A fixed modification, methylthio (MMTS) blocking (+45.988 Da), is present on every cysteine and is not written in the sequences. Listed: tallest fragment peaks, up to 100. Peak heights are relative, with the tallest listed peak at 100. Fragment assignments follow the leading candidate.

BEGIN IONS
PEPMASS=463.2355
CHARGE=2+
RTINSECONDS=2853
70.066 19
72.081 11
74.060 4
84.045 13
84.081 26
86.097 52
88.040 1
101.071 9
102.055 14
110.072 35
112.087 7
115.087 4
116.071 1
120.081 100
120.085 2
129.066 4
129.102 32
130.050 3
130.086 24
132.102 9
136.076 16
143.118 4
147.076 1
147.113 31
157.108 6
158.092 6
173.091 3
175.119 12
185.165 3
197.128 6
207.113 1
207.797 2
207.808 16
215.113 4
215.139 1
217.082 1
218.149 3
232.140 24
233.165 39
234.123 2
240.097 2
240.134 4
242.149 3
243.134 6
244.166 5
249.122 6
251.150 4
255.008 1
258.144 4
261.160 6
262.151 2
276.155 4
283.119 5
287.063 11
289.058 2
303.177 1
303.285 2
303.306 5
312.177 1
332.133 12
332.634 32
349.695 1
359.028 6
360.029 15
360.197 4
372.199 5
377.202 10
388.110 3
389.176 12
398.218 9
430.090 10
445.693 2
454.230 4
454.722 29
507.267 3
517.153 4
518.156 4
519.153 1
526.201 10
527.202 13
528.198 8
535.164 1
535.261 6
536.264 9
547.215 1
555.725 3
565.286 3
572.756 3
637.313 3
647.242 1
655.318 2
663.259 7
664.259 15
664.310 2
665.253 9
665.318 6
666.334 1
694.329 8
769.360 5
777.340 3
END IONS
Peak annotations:
| m/z | ion |
|---|---|
| 175.119 | y1 +R |
| 232.140 | y2 +G |
| 655.318 | y5 +FFE |
| 769.360 | y6 +N |
| 565.286 | b4 |
| 694.329 | b5 +E |
| 157.108 | y1-18 |
| 158.092 | y1-17 |
| 215.113 | y2-17 |
| 637.313 | y5-18 |
| 666.334 | a5 |
| 454.230 | precursor-18^2+ |
| 454.722 | precursor-17^2+ |
| 84.045 | Imm-E-18 |
| 102.055 | Imm-E |
| 112.087 | Imm-R-17 |
| 120.081 | Imm-F |
Potential peptides:
1. RNFFEGR: 95%
Calculated mass: 924.4566 Da; Share of listed intensity explained: 26%; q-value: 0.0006
Further peaks fit a co-eluting peptide: FLHCTEK (2+, m/z 462.21): y1 147.113, b2 261.160, y2 276.155, y3 377.202, b3 398.218, y4 526.201, b4 547.215, y5 663.259

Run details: The sample material stems from Mus musculus. Sample conditions: strain: TSGFP trophoblast stem cell line; material: trophoblast stem cells; genotype: Tbl1x-3xFlag overexpression; treatment: PD0325901; dose: 3 µM; extract: anti-FLAG co-immunoprecipitation of nuclear extract, on-bead digest; method: Q Exactive HF. For digestion, trypsin was used. Fragmented using HCD.